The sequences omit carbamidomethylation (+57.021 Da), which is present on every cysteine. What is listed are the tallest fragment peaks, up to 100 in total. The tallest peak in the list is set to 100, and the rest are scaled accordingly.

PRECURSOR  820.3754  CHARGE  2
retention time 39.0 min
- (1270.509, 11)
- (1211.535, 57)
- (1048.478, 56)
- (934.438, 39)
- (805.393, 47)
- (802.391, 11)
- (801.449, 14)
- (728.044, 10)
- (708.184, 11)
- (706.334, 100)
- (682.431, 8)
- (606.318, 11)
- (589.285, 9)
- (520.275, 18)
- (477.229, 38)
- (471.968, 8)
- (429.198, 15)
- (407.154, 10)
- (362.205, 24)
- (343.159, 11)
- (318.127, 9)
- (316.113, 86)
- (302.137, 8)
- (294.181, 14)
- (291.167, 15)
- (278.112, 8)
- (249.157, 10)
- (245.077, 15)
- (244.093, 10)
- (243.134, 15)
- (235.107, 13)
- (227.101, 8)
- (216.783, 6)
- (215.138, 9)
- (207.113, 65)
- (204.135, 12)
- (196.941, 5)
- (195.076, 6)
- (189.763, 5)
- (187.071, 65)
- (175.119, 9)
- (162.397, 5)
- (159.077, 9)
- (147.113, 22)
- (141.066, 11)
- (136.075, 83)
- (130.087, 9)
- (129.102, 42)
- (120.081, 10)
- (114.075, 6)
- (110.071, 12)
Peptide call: ADELYNEVTQDASGK
Estimated confidence: firm
Modified residues: none
Chemical formula: C68H106N18O29
Mass error: -0.6 ppm
Organism: Apis mellifera
Precursor neutral mass: 1638.736 Da
Residues whose order the peaks leave open: A1-D2, T9-Q10
Fragment ions: 129.102 is y1-18 | 130.087 is y1-17 | 136.075 is immonium Y | 147.113 is y1 | 159.077 is a2 | 187.071 is b2 | 204.135 is y2 | 215.138 is int EL-28 | 243.134 is int EL | 244.093 is int NE | 245.077 is int DE | 278.112 is int YN | 291.167 is y3 | 316.113 is b3 | 343.159 is int NEV | 362.205 is y4 | 407.154 is int YNE | 429.198 is b4 | 477.229 is y5 | 706.334 is y7 | 805.393 is y8 | 934.438 is y9 | 1048.478 is y10 | 1211.535 is y11

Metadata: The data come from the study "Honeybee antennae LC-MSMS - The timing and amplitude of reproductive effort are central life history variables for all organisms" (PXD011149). Derived from Apis mellifera. Digestion protease: trypsin. The instrument in this experiment was Q Exactive.